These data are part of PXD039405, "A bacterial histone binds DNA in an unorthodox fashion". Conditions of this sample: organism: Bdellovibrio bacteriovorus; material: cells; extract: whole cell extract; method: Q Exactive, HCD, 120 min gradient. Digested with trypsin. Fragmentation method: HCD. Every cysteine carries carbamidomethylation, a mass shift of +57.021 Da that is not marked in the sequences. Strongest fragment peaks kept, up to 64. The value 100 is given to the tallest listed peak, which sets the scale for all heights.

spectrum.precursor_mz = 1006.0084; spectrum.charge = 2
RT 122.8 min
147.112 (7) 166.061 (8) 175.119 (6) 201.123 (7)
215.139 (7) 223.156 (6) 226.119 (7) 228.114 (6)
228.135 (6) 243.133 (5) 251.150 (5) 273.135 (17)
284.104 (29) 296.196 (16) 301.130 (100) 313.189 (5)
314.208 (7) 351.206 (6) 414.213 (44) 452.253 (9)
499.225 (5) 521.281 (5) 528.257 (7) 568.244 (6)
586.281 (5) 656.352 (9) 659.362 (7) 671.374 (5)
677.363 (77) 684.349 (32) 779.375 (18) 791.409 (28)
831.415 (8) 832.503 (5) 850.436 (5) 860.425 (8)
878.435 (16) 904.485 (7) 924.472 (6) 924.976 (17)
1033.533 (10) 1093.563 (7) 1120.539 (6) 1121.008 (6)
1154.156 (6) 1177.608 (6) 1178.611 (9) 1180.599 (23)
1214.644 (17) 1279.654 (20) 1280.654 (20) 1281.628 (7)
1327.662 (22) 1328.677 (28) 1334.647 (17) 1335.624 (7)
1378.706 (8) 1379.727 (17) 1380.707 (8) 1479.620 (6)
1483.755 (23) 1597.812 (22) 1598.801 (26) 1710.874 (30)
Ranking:
1) YHLNGVFFELNPQTGFK | 0.99
PTMs: none
Calculated monoisotopic mass: 2009.9999 Da
Explained intensity: 63%
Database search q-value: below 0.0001
Protein's organism: Bdellovibrio bacteriovorus
Observed mass: 2010.002 Da
Order not fixed by the main ion series: G5-V6, P12-Q13, G15-F16
Peaks accounted for: 147.11 y1; 215.14 int. EL-CO; 223.16 int. HL-CO; 226.12 int. PQ; 228.14 int. LN; 243.13 int. EL; 251.15 int. HL; 273.14 a2; 301.13 b2; 351.21 y3; 414.21 b3; 452.25 y4; 528.26 b4; 568.24 b5-NH3; 656.35 a6; 659.36 y6-H2O; 677.36 y6; 684.35 b6; 791.41 y7; 831.42 b7; 904.49 y8; 924.47 y16²⁺; 1033.53 y9; 1180.60 y10; 1327.66 y11; 1328.68 y11 isotope; 1334.65 b11; 1483.76 y13; 1597.81 y14; 1710.87 y15